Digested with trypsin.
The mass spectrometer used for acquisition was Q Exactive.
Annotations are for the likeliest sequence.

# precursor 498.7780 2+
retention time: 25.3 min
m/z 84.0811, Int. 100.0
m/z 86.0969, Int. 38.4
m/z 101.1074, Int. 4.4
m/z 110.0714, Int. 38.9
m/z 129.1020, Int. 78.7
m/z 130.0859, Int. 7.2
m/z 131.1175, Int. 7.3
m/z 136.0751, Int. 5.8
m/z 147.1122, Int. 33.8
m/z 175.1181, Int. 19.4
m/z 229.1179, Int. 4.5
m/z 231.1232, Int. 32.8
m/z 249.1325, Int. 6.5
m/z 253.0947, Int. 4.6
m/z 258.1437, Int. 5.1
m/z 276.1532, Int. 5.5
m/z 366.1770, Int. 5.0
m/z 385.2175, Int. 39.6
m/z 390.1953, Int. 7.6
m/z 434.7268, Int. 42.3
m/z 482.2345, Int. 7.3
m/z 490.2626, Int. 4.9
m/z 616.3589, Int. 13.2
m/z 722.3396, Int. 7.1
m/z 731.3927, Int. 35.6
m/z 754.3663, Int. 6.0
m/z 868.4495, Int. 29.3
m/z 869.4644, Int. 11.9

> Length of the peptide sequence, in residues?
Number of residues: 8.

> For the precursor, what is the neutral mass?
It comes to 995.541 Da, via (m/z − 1.00728) × 2.

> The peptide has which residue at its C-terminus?
K, lysine.

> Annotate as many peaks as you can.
{"147.1122": "y1", "276.1532": "y2", "390.1953": "y3", "616.3589": "y5", "731.3927": "y6", "868.4495": "y7", "434.7268": "y7²⁺", "129.1020": "y1-H2O", "130.0859": "y1-NH3", "258.1437": "y2-H2O", "249.1325": "b2-NH3", "101.1074": "a1", "490.2626": "prec-NH3²⁺", "229.1179": "DL internal", "366.1770": "HDL internal", "84.0811": "imm(K-NH3)", "86.0969": "imm(L/I)", "110.0714": "imm(H)"}

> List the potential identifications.
KHDLINEK
Confidence: almost certain